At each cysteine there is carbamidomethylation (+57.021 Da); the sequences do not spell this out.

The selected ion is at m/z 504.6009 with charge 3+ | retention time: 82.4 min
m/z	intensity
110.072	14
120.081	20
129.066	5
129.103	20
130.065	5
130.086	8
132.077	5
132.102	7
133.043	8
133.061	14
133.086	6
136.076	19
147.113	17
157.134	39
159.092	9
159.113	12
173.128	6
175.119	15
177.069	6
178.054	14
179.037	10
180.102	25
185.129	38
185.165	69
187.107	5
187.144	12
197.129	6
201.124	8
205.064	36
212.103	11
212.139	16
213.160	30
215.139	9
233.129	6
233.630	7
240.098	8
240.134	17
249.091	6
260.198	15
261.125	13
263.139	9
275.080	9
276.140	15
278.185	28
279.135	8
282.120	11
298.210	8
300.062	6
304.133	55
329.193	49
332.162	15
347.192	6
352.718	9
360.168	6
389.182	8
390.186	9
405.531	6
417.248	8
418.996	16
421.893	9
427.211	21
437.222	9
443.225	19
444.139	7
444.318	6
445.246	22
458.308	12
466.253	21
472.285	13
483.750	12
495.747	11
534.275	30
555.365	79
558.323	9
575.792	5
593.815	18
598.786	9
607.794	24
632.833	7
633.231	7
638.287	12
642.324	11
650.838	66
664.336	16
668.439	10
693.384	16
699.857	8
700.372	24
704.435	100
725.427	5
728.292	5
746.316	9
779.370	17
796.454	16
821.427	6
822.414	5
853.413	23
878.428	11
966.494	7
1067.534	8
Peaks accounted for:
175.119: y1+ +R
329.193: y3+ +PG
466.253: y4+ +H
233.630: y4++
693.384: y7+ +GGI
347.192: y7++
853.413: y8+ +C
427.211: y8++
966.494: y9+ +L
483.750: y9++
1067.534: y10+ +T
534.275: y10++
607.794: y11++ +M[+15.9949]
405.531: y11+++
664.336: y12++ +L
443.225: y12+++
699.857: y13++ +A
185.129: b2+ +LA
298.210: b3+ +L
445.246: b4+ +M[+15.9949]
575.792: y11-CH4SO++
598.786: y11-H2O++
157.134: a2+
275.080: int(CGG)
332.162: int(ALM[+15.9949])
110.072: imm(H)
133.043: imm(C(cam))
Likeliest peptide: LALM[+15.9949]TLCGGIHPGR 99%
Elemental formula: C64H110N20O18S2
Calculated monoisotopic mass: 1510.7748 Da
Intensity explained: 28%
Bonds covered: 10 of 13
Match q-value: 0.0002
From protein: NAD-dependent malic enzyme, mitochondrial (MAE1, P36013)
Protein positions: 260-273
Precursor neutral mass: 1510.781 Da
Order not shown by the fragments: G8-I10, P12-G13

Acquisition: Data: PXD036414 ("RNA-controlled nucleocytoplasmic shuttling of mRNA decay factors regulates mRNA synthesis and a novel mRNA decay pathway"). Origin (species): Saccharomyces cerevisiae. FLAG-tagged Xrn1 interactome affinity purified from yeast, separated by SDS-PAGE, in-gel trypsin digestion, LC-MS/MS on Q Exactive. Experimental condition: treatment: anti-FLAG pull-down (bait Xrn1-FLAG); extract: SDS-PAGE in-gel tryptic digest. Proteins were digested with trypsin. Run on Q Exactive, fragmented with HCD.